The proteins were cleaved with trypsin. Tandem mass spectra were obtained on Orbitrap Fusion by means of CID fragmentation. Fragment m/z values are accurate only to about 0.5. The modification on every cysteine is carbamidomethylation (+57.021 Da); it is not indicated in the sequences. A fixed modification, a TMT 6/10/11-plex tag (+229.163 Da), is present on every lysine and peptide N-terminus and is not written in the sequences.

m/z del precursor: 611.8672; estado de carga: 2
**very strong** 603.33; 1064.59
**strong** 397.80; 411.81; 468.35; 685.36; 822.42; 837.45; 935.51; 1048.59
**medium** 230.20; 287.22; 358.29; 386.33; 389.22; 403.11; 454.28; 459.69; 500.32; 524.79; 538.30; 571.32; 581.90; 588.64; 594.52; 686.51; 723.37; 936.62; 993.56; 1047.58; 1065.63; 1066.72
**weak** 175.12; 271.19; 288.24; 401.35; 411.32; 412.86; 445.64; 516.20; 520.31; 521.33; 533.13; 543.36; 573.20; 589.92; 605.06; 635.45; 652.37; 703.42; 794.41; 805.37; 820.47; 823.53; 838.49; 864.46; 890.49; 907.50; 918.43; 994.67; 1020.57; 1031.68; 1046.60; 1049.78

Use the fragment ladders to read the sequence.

The precursor has m/z 611.8672 and charge 2+, which gives a neutral mass of 1221.720 Da.

y ladder from the C-terminus, baseline water + proton = 19.018:
y1 175.12: +156.10 = R
y3 401.35: +226.23 = a gap (could be E + P, or L/I + L/I, in either order)
y4 538.30: +136.95 = H
y5 652.37: +114.07 = N
y6 723.37: +71.00 = A
y7 837.45: +114.08 = N
Remaining mass between the last y ion and MH+: 385.28 = a gap (could be R, or G + V, after taking off the terminal +229.16, in either order)

Series: b; read from: N-terminus; start: a proton (1.007):
b1 287.22: +286.21 = G with the terminal +229.16
b2 386.33: +99.11 = V
b3 500.32: +113.99 = N
b4 571.32: +71.00 = A
b5 685.36: +114.04 = N
b6 822.42: +137.06 = H
b7 935.51: +113.09 = L/I
b8 1048.59: +113.08 = L/I
Difference between MH+ less water and the last b ion: 156.13 = R

Matched to GVNANHIIR, 1221.714 Da calc. Caveat: nothing in these steps tells L from I.

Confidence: secure
Annotated peaks: y1+ 175.12 | y2-NH3+ 271.19 | b1+ 287.22 | a2+ 358.29 | b2+ 386.33 | y3+ 401.35 | b6++ 411.81 | b7++ 468.35 | b3+ 500.32 | y4-H2O+ 520.31 | y4-NH3+ 521.33 | b8++ 524.79 | y4+ 538.30 | b4+ 571.32 | parent-H2O++ 603.33 | y5+ 652.37 | b5+ 685.36 | b5+ 13C 686.51 | y6+ 723.37 | a6+ 794.41 | b6-NH3+ 805.37 | y7-NH3+ 820.47 | b6+ 822.42 | b6+ 13C 823.53 | y7+ 837.45 | y7+ 13C 838.49 | a7+ 907.50 | b7+ 935.51 | b8+ 1048.59 | b8+ 13C 1049.78